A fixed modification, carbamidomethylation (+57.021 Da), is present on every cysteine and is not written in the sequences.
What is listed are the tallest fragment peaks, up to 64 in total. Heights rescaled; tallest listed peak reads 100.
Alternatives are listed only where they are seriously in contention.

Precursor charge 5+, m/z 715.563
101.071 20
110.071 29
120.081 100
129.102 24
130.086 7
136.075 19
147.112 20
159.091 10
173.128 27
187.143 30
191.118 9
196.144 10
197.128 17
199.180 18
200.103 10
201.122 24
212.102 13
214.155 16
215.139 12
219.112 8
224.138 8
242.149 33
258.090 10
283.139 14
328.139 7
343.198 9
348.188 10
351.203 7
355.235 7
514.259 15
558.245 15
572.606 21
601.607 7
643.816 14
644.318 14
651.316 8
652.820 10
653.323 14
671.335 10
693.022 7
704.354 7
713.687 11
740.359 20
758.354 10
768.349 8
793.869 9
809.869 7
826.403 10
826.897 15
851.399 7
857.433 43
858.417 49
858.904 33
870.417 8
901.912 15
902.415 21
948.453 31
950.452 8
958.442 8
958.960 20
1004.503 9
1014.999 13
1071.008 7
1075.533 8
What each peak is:
147.112	y1 +K
351.203	y3 +GF
514.259	y4 +Y
651.316	y5 +H
851.399	y7 +AE
948.453	y8 +P
809.869	y13++
858.417	y14++ +P
572.606	y14+++
901.912	y15++ +S
601.607	y15+++
958.442	y16++ +L
1014.999	y17++ +L
558.245	b6
671.335	b7 +L
758.354	b8 +S
857.433	b9 +V
1004.503	b10 +F
1075.533	b11 +A
129.102	y1-H2O
130.086	y1-NH3
826.403	y14-CH4SO++
653.323	b7-H2O
740.359	b8-H2O
173.128	internal LS-CO
187.143	internal IT-CO
191.118	internal FA-CO
197.128	internal IT-H2O
201.122	internal LS
214.155	internal QI-CO
215.139	internal IT
219.112	internal FA
242.149	internal QI
258.090	internal PC
343.198	internal QIT
768.349	internal PCLHM(+15.99)L
101.071	Q immonium
110.071	H immonium
120.081	F immonium
136.075	Y immonium
902.415	y15++ isotope
Best hit: KGGEGELSVFAKQITLLSPCLHM(+15.99)LPAEHYGFK
ID confidence: very likely, 90%
Runners-up: n/a
Elemental formula: C162H253N41O46S2; Matched intensity: 74%; Backbone bonds with an ion: 17 of 31; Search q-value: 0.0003; From protein: Lysine--tRNA ligase (DASC09_045030, A0AAV5QQV0); Location: 188-219; Neutral mass: 3572.779 Da; Residues the ladder does not order: K1-E6, K12-T15, C20-L24, A26-E27, G30-F31

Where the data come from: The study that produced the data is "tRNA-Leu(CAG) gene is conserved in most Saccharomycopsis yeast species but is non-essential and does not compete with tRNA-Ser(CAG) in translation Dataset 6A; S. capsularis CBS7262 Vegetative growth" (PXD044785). Biological source: Saccharomycopsis capsularis. Recorded for this sample: strain: CBS7262; material: cells; time: vegetative growth, 3 days; medium: YPD agar. Digestion: trypsin. The fragmentation method was HCD, and the measurements were made on Q Exactive.